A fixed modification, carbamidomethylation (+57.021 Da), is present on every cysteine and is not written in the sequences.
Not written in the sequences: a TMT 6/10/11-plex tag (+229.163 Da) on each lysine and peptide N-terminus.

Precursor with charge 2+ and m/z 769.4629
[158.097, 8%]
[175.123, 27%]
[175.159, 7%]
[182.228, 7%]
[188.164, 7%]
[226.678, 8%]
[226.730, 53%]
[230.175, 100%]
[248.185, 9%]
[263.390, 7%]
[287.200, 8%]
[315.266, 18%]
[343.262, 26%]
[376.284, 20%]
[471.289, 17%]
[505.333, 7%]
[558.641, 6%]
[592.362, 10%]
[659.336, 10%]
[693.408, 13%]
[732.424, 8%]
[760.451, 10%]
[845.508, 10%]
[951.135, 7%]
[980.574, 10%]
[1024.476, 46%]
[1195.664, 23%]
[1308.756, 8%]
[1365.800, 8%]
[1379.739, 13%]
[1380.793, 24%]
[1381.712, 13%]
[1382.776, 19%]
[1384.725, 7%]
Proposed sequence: ISQSSLTSEK
Estimated probability: 99%
Next best: -
PTMs: only the fixed ones; Formula: C60[13C]8H118N14[15N]2O23; Precursor mass error: +22.6 ppm; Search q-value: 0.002; Observed mass: 1536.911 Da; Stretches of unproven order: S2-Q3
Fragment matches:
[158.097, 8%] = none
[175.123, 27%] = none
[175.159, 7%] = none
[182.228, 7%] = none
[188.164, 7%] = none
[226.678, 8%] = none
[226.730, 53%] = none
[230.175, 100%] = whole tag
[248.185, 9%] = none
[263.390, 7%] = none
[287.200, 8%] = none
[315.266, 18%] = a1
[343.262, 26%] = b1
[376.284, 20%] = y1
[471.289, 17%] = none
[505.333, 7%] = y2
[558.641, 6%] = none
[592.362, 10%] = y3
[659.336, 10%] = none
[693.408, 13%] = y4
[732.424, 8%] = b5
[760.451, 10%] = precursor-H2O²⁺
[845.508, 10%] = b6
[951.135, 7%] = none
[980.574, 10%] = y7
[1024.476, 46%] = none
[1195.664, 23%] = y9
[1308.756, 8%] = none
[1365.800, 8%] = none
[1379.739, 13%] = none
[1380.793, 24%] = none
[1381.712, 13%] = none
[1382.776, 19%] = none
[1384.725, 7%] = none

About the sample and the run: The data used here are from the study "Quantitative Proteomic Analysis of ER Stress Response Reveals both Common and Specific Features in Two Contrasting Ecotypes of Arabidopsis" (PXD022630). Sample source (organism): Arabidopsis thaliana. The study compares the proteome response to endoplasmic reticulum stress, induced by tunicamycin, in seedlings of two Arabidopsis ecotypes (Col and Ler) differing in stress sensitivity, with a bzip28 bzip60 double mutant in the Col background as a further control. Untreated and treated seedlings were analysed in three biological replicates using TMT isobaric labelling, so each run holds a mix of conditions. The protease here was trypsin. Spectra were recorded on Q Exactive using HCD fragmentation.